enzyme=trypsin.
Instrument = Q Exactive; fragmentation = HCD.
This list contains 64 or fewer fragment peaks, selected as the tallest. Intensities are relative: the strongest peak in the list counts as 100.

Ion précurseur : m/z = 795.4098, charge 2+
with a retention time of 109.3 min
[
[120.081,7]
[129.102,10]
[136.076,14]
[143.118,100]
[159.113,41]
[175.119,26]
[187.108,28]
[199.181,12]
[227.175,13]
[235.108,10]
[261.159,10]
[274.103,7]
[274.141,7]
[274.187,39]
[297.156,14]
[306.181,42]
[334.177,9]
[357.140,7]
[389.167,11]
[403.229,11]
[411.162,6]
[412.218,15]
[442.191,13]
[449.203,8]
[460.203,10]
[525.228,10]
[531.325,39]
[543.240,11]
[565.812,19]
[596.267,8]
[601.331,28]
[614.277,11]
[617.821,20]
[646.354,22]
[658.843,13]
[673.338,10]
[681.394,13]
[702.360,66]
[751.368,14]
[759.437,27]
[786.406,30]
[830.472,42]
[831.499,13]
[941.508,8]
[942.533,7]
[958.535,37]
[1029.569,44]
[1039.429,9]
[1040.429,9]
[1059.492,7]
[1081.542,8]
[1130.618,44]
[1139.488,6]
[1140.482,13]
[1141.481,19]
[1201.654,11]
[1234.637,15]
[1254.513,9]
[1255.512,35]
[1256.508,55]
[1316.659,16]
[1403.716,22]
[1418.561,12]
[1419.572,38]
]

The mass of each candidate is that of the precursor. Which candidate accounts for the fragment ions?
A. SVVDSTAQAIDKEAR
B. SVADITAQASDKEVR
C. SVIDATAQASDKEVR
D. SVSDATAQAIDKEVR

SVSDATAQAIDKEVR, candidate D.

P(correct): 99%
What each peak is: a2 = 159.113 | y1 = 175.119 | b2 = 187.108 | internal SDA = 274.103 | b3 = 274.141 | y2 = 274.187 | b4 = 389.167 | y3 = 403.229 | b5-H2O = 442.191 | b5 = 460.203 | y4 = 531.325 | b6-H2O = 543.240 | y10^2 = 565.812 | y11^2 = 601.331 | b7-H2O = 614.277 | y5 = 646.354 | y12^2 = 658.843 | y13^2 = 702.360 | y6 = 759.437 | precursor-H2O^2 = 786.406 | y7 = 830.472 | y8-NH3 = 941.508 | y8 = 958.535 | y9 = 1029.569 | b11 = 1059.492 | y10 = 1130.618 | y11 = 1201.654 | y13 = 1403.716